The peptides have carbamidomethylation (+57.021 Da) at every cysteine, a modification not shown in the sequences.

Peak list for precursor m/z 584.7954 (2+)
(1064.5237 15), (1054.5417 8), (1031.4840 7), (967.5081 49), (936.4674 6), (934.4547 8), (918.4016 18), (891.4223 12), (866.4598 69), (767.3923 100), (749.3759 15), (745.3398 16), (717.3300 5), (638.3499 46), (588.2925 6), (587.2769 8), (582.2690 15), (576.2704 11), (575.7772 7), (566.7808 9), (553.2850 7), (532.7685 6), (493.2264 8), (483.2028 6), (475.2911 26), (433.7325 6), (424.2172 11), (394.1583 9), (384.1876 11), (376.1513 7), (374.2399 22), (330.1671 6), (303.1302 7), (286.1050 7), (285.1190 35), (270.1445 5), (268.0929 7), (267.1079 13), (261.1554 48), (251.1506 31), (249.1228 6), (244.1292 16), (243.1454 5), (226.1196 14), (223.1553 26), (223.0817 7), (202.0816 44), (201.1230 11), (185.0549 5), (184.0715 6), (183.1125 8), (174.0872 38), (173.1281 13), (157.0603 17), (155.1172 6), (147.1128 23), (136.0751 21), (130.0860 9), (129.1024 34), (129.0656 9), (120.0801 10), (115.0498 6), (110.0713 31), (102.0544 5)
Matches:
  NSTVEYTLNK	99%
Elemental formula: C50H81N13O19
Mass error: -0.8 ppm
Bond coverage: 9 of 9
Neutral mass: 1167.576 Da
Peaks accounted for: y(1) = 147.11 | y(2) = 261.16 | y(3) = 374.24 | y(4) = 475.29 | y(5) = 638.35 | y(6) = 767.39 | y(7) = 866.46 | y(7)(2+) = 433.73 | y(8) = 967.51 | y(9) = 1054.54 | b(2) = 202.08 | b(3) = 303.13 | y(1)-H2O = 129.10 | y(1)-NH3 = 130.09 | y(2)-H2O = 243.15 | y(2)-NH3 = 244.13 | y(6)-H2O = 749.38 | b(2)-H2O = 184.07 | b(2)-NH3 = 185.05 | b(3)-H2O = 285.12 | b(3)-NH3 = 286.11 | b(4)-H2O = 384.19 | a(2) = 174.09 | int TV-CO = 173.13 | int TV-H2O = 183.11 | int TV = 201.12 | int TVE = 330.17 | int EYT-H2O = 376.15 | int EYT = 394.16 | int TVEY = 493.23 | imm E = 102.05 | imm Y = 136.08

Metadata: The sample: run type: standard. Fragmented by HCD. Material: synthetic peptides.